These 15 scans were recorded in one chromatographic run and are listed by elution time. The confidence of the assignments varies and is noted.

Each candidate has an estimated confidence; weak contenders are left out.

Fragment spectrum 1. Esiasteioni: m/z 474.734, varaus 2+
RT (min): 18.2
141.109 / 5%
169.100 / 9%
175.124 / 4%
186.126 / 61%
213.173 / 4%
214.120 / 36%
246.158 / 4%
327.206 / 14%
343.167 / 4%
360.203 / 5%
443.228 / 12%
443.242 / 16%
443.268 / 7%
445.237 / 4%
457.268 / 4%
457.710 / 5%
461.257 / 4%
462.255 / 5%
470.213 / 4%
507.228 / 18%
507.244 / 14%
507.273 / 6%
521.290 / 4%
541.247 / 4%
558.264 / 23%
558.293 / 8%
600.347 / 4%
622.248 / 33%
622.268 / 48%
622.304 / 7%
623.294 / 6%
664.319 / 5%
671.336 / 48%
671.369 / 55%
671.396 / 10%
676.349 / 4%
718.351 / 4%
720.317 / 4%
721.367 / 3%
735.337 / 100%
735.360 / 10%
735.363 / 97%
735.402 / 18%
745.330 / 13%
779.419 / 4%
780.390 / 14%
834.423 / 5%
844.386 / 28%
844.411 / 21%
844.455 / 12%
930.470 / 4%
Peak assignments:
y2 +AR	246.158
y3 +N	360.203
y4 +M(ox)	507.244
y5 +D	622.268
y6 +L	735.360
y7 +V	834.423
b2 +NV	214.120
b3 +L	327.206
y4-64	443.242
y5-64	558.264
a2	186.126
Assignment: NVLDM(ox)NAR
Posterior probability: 0.98
Modified residues: oxidation on M5

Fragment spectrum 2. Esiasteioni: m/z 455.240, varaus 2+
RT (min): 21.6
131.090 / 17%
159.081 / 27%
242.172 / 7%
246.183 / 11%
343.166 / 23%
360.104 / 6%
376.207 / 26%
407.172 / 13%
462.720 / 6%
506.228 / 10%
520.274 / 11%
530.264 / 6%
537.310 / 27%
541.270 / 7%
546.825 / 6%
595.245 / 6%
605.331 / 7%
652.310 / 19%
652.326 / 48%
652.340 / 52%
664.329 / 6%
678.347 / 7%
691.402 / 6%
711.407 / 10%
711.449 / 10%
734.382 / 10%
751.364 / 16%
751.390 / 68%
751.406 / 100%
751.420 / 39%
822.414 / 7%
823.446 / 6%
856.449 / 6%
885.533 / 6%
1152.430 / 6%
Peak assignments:
y2 +VK	246.183
y4 +QY	537.310
y5 +D	652.326
y6 +V	751.406
y6^2	376.207
b2 +SA	159.081
y4-17	520.274
y6-17	734.382
internal VDQ	343.166
internal VDQY	506.228
Assignment: SAVDQYVK
Posterior probability: 0.95
Modified residues: none

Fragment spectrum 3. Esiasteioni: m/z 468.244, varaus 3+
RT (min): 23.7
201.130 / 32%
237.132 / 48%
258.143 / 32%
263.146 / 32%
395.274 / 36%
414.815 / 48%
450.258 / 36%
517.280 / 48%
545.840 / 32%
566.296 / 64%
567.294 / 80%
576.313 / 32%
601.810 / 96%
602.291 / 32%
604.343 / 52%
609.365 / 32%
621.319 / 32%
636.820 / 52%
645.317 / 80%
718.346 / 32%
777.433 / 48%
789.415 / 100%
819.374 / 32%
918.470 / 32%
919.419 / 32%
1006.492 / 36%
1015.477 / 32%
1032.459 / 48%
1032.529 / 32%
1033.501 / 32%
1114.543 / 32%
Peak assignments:
y4	604.343
y6 +GG	718.346
y7 +A	789.415
y8 +E	918.470
y9 +N	1032.459
y10^2 +V	566.296
y11^2 +A	601.810
y12^2 +S	645.317
b2 +IS	201.130
y9-17	1015.477
y10-17	1114.543
y12-17^2	636.820
Assignment: ISAVNEAGGWKDR
Posterior probability: 0.98
Modified residues: none

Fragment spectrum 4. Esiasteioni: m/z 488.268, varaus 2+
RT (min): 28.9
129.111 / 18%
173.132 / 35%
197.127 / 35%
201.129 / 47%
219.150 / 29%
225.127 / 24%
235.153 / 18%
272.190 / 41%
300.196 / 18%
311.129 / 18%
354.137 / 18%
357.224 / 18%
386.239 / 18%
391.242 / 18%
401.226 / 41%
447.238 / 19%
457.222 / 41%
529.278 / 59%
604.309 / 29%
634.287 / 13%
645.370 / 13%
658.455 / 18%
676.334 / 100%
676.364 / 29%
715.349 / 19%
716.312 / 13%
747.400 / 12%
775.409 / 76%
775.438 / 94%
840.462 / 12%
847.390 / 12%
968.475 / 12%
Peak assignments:
y3 +EPR	401.226
y4 +Q	529.278
y5 +F	676.334
y6 +V	775.409
b2 +SI	201.129
b3 +V	300.196
a2	173.132
a3	272.190
Assignment: SIVFQEPR
Posterior probability: 0.80

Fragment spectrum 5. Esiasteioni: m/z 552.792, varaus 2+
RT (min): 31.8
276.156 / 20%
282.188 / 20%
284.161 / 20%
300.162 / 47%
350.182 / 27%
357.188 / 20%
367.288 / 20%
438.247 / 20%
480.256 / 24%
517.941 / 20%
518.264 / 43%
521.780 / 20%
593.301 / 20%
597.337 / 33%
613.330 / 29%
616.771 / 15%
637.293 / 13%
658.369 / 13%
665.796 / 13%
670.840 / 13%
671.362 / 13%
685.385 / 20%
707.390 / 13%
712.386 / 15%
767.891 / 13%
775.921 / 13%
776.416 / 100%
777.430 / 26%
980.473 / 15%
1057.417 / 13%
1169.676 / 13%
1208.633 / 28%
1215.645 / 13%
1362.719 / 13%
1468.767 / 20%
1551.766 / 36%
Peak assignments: none
Assignment: unidentified

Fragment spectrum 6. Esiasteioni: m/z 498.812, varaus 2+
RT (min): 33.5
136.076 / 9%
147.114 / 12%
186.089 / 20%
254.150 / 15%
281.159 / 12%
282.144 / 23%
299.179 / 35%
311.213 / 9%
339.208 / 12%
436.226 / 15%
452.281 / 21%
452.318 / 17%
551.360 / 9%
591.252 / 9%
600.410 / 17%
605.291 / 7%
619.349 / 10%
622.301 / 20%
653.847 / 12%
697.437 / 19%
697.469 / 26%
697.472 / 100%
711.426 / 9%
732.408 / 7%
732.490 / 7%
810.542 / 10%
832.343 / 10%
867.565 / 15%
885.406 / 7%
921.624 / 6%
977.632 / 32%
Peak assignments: none
Assignment: no reliable match

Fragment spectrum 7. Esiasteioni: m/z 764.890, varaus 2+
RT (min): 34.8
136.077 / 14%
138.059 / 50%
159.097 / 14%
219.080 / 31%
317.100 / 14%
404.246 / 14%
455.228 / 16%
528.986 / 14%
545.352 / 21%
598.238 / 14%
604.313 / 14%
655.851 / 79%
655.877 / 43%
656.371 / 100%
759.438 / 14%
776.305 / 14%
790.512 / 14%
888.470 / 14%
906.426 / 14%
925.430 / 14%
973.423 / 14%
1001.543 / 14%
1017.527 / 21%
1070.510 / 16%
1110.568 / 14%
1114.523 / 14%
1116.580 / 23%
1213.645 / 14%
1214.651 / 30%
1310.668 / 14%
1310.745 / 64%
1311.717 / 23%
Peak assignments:
y5	545.352
y7 +VD	759.438
y8 +E	888.470
y9 +E	1017.527
y10 +V	1116.580
y11 +P	1213.645
y12 +P	1310.668
y12^2	655.851
b2 +AM(ox)	219.080
Assignment: AM(ox)PPVEEVDISAVR
Posterior probability: 0.98
Modified residues: oxidation on M2

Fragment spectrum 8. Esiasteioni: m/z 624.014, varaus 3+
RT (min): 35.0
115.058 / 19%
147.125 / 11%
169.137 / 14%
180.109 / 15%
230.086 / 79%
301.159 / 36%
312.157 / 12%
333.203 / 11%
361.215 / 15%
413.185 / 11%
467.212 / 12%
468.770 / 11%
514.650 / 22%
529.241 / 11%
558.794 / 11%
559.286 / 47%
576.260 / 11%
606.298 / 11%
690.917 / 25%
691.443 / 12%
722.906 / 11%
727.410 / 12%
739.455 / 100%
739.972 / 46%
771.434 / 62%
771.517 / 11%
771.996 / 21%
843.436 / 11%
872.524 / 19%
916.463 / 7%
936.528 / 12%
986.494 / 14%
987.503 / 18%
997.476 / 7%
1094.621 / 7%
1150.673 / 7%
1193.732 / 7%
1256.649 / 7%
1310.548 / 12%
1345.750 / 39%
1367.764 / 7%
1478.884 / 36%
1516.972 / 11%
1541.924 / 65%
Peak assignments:
y3 +SVR	361.215
y8	872.524
y12	1345.750
y13^2 +V	722.906
y14^2 +P	771.434
y13-64^2	690.917
internal DVP	312.157
Assignment: GGDVPVAVM(ox)RPSIITSVR
Posterior probability: 0.90
Modified residues: oxidation on M9

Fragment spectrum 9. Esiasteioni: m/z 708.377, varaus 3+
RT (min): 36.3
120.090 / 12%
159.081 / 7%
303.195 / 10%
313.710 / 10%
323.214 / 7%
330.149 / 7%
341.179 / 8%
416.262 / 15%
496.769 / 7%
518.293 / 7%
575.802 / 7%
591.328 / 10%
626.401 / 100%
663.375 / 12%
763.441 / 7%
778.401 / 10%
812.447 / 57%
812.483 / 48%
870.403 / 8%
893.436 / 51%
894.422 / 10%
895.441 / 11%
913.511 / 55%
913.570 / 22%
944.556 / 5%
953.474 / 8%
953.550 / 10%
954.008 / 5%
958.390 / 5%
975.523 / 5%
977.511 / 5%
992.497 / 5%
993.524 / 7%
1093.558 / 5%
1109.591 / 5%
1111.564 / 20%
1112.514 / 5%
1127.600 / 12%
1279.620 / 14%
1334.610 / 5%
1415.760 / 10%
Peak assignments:
y3 +IQR	416.262
y5 +PL	626.401
y5^2	313.710
y7 +GE	812.447
y8 +T	913.511
y10 +DV	1127.600
b11	1111.564
y10-18	1109.591
y17-18^2	895.441
b11-18	1093.558
internal SPGV	341.179
Assignment: FAPPKSPGVDDVTGEPLIQR
Posterior probability: 0.90
Modified residues: none

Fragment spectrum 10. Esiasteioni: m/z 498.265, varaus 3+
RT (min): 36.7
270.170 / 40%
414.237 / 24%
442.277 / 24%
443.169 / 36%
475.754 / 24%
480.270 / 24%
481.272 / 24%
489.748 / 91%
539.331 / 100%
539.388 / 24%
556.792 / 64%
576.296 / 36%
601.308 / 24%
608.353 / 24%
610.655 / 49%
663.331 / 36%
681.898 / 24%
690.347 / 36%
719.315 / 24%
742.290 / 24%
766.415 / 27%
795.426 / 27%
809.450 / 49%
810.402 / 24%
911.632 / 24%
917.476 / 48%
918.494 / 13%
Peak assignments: none
Assignment: no reliable match

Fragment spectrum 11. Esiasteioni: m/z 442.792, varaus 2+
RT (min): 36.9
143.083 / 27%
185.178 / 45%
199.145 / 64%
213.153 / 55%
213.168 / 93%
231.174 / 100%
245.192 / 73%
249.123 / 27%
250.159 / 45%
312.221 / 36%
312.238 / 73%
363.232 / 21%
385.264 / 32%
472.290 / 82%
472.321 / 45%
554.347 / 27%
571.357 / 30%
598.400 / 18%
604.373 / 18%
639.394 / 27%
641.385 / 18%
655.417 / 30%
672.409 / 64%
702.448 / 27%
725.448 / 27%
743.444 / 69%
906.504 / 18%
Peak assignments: none
Assignment: unknown

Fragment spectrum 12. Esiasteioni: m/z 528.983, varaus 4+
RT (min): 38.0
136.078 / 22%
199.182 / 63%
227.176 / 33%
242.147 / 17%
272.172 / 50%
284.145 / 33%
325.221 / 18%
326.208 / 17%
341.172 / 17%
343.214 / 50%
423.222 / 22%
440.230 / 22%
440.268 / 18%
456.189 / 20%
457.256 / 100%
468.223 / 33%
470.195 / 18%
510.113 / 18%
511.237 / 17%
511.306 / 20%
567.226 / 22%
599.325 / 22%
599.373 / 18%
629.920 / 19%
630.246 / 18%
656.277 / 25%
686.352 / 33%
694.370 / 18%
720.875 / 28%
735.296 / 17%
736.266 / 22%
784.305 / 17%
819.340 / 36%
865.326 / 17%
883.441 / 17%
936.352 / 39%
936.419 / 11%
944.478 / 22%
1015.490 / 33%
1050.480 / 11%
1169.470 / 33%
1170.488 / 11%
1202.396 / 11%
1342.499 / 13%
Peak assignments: none
Assignment: none found

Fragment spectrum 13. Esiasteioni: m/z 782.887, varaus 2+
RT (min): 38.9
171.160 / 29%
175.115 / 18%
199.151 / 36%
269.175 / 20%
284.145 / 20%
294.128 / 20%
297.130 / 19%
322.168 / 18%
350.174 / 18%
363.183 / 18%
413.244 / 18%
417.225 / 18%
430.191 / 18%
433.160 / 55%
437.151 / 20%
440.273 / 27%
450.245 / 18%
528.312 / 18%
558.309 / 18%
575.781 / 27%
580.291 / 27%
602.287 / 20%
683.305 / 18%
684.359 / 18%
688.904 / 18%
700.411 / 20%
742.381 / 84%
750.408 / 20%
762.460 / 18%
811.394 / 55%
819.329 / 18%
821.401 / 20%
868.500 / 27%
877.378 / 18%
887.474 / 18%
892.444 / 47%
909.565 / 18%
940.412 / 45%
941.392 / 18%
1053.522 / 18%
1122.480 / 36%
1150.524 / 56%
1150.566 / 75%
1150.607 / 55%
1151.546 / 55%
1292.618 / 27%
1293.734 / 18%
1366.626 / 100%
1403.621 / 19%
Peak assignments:
y1 +R	175.115
y6	811.394
y7 +E	940.412
y8 +I	1053.522
y9 +P	1150.566
y9^2	575.781
y11 +SE	1366.626
b2 +VV	199.151
Assignment: VVSEPIEMTQEFR
Posterior probability: 0.90
Modified residues: none

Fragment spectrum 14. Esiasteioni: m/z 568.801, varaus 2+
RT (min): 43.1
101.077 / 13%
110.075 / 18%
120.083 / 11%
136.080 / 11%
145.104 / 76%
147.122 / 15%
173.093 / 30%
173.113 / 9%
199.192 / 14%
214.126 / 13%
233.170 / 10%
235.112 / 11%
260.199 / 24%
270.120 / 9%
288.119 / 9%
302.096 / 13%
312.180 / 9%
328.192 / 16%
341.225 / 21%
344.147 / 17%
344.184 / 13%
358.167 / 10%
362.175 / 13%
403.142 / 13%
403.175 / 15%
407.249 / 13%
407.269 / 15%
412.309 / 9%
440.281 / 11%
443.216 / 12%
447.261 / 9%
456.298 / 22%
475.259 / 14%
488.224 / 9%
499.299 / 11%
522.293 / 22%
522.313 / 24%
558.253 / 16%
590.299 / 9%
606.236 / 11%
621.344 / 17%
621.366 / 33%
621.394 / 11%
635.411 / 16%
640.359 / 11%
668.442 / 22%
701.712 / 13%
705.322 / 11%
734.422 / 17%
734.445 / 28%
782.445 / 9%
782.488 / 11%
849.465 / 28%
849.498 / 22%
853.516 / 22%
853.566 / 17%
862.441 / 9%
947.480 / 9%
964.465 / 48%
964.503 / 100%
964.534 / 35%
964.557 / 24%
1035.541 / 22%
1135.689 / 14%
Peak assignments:
y2 +IK	260.199
y3 +F	407.269
y4 +D	522.293
y5 +V	621.366
y6 +I	734.445
y7 +D	849.465
y8 +D	964.503
y9 +A	1035.541
b2 +TA	173.093
b3 +D	288.119
b4 +D	403.142
y8-17	947.480
internal ADD	302.096
internal DIV	328.192
internal DDI	344.147
internal VDF	362.175
internal DDIV	443.216
internal IVDF	475.259
Imm-F	120.083
Assignment: TADDIVDFIK
Posterior probability: 0.90
Modified residues: none

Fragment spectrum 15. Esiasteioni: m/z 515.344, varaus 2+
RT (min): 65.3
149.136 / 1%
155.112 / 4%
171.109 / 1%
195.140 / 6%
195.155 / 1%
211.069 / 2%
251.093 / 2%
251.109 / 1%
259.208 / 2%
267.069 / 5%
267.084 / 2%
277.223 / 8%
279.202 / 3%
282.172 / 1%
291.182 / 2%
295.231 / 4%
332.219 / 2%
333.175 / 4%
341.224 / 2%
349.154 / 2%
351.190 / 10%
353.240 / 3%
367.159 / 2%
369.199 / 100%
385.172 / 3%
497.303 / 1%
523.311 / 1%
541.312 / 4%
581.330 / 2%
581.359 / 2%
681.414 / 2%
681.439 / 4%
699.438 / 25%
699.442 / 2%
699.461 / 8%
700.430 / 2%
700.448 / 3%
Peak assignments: none
Assignment: none found

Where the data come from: Organisms in this study: Arabidopsis thaliana and Zea mays. The study compares the proteomes of ER and Golgi membranes isolated by flotation centrifugation from etiolated maize coleoptiles and young Arabidopsis leaves, focusing on cell wall synthesis enzymes. Maize Golgi membranes were further separated by free-flow electrophoresis into fractions to examine how the proteins are distributed across them. The peptides come from proteins digested with trypsin. Note that the instrument was TripleTOF 5600.